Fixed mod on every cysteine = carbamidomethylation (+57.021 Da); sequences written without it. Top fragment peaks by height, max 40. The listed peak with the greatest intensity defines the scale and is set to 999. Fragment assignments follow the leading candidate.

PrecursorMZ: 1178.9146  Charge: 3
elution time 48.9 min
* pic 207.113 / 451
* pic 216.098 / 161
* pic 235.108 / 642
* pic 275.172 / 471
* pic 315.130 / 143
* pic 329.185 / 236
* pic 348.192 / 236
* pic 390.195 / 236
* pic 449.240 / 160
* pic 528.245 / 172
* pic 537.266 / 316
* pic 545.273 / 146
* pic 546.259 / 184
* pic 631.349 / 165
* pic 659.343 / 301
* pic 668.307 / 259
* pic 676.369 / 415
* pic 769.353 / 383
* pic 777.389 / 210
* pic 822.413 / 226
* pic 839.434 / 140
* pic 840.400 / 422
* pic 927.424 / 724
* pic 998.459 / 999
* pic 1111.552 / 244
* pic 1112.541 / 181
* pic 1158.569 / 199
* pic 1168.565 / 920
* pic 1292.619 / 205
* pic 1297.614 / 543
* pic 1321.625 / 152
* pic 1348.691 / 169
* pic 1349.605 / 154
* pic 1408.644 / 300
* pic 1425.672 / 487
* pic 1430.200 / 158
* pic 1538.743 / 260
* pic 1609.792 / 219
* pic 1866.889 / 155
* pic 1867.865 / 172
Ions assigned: 275.172 = y3+ +GAK | 390.195 = y4+ +D | 537.266 = y5+ +F | 668.307 = y6+ +M | 769.353 = y7+ +T | 840.400 = y8+ +A | 927.424 = y9+ +S | 998.459 = y10+ +A | 1111.552 = y11+ +I | 1168.565 = y12+ +G | 1297.614 = y13+ +E | 1425.672 = y14+ +Q | 1538.743 = y15+ +I | 1609.792 = y16+ +A | 1866.889 = y18+ +QE | 1430.200 = y27++ | 235.108 = b2+ +AY | 348.192 = b3+ +L | 449.240 = b4+ +T | 676.369 = b6+ +NL | 839.434 = b7+ +Y | 1408.644 = y14-NH3+ | 545.273 = b5-H2O+ | 546.259 = b5-NH3+ | 659.343 = b6-NH3+ | 822.413 = b7-NH3+ | 207.113 = a2+ | 216.098 = internal-TN | 315.130 = internal-QEG | 329.185 = internal-LTN
Plausible peptides:
1. AYLTNLYLSADSEKVQEAIQEGIASATMFDGAK 99%
PTMs: none | Molecular formula: C155H244N38O54S | Mass error: -0.5 ppm | Share of listed intensity explained: 86% | Cleavages seen: 20 of 32 | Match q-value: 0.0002 | Protein match: 5'-nucleotidase, cytosolic IB (NT5C1B, M3YQF0) | Protein positions: 441-473 | Measured neutral mass: 3533.722 Da | Order not fixed by the main ion series: A1-Y2, N5-L6, L8-V15, Q16-E17, G31-K33

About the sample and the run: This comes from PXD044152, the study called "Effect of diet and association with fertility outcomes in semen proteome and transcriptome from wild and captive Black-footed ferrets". Source organism: Mustela nigripes. Sample details: material: semen (pooled by diet group); method: C18 nanoLC 60 min, Orbitrap Exploris 480, data-dependent acquisition. Cleavage enzyme: trypsin.